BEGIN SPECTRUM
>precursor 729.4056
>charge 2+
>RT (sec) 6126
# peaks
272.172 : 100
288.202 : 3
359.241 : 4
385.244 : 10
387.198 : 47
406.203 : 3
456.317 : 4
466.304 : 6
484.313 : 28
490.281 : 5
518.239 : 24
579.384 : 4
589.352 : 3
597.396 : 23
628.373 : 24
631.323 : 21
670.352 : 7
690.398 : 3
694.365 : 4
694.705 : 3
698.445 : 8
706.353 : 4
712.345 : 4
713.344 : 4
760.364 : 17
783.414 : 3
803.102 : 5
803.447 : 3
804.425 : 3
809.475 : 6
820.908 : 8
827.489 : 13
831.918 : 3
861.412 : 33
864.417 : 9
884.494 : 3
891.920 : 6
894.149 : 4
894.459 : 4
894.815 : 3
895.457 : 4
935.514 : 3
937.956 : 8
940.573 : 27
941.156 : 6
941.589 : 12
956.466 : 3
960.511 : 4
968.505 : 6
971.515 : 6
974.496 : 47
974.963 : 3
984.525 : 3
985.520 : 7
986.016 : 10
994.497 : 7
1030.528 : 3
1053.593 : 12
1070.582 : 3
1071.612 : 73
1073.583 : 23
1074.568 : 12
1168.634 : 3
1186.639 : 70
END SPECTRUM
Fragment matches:
272.172: y2 +PR
387.198: y3 +D
518.239: y4 +M
631.323: y5 +L
760.364: y6 +E
861.412: y7 +T
974.496: y8 +I
385.244: b4
484.313: b5 +V
597.396: b6 +I
698.445: b7 +T
827.489: b8 +E
940.573: b9 +L
1071.612: b10 +M
1186.639: b11 +D
466.304: b5-H2O
579.384: b6-H2O
809.475: b8-H2O
1053.593: b10-H2O
1168.634: b11-H2O
456.317: a5
ID: TGLLVITELMDPR (near certain)
Mods: none
Share of listed intensity explained: 70%
Cleavages seen: 8 of 12
Stretches of unproven order: T1-L4, P12-R13

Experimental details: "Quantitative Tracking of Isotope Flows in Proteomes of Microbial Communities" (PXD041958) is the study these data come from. The study develops a proteomic stable isotope probing method that identifies and quantifies 15N incorporation into thousands of proteins from microbial community samples. It was validated with acid mine drainage biofilm standards of known 15N enrichment and then used to follow 15N flow from established into regrowing biofilms over time. These runs are repeat injections of one dynamic SIP sample at the first time point. Experimental condition: organism: acid mine drainage microbial community; material: biofilm; time: time point 0; setting: laboratory bioreactor, 40 °C, aerobic. The protease used was trypsin. Data were collected with CID fragmentation on LTQ Orbitrap Velos.